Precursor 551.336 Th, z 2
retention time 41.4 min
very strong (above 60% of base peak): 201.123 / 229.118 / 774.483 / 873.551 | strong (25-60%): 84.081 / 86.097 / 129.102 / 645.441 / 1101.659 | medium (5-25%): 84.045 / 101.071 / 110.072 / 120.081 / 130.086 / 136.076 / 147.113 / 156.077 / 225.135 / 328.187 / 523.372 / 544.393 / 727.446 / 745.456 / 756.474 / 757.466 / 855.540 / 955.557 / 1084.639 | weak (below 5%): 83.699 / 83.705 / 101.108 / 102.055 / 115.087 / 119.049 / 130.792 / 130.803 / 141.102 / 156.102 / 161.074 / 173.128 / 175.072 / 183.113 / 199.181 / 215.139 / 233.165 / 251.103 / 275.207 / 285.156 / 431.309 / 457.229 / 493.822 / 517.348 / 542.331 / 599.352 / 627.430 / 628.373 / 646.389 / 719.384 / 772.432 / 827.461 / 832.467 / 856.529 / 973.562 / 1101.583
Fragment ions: y1+ +K (147.11); y2+ +K (275.21); y3+ +R (431.31); y4+ +L (544.39); y5+ +T (645.44); y6+ +E (774.48); y7+ +V (873.55); y8++ +I (493.82); b2+ +DI (229.12); b3+ +V (328.19); b4+ +E (457.23); b7+ +TLR (827.46); b8+ +K (955.56); y1-H2O+ (129.10); y1-NH3+ (130.09); y5-H2O+ (627.43); y6-H2O+ (756.47); y7-H2O+ (855.54); y7-NH3+ (856.53); a2+ (201.12); p-H2O++ (542.33); p+ (1101.66); TL internal (215.14); Imm-E-H2O (84.05); Imm-K-NH3 (84.08); Imm-L/I (86.10); Imm-K (101.11); Imm-E (102.06)
Peptide matches:
1) DIVETLRKK [secure, 99%]
Monoisotopic mass: 1100.6554 Da
Bond coverage: 8 of 8
From protein: Myocyte-specific enhancer factor 2C (MEF2C, Q06413)
Residues: 83-91

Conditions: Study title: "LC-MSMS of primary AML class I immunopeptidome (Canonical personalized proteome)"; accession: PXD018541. Organism of origin: Homo sapiens. Sample conditions: material: leukemic blasts; clinical group: acute myeloid leukemia; extract: MHC class I peptides. Take into account that no protease digestion was applied to these peptides. Tandem mass spectra were obtained on Q Exactive HF.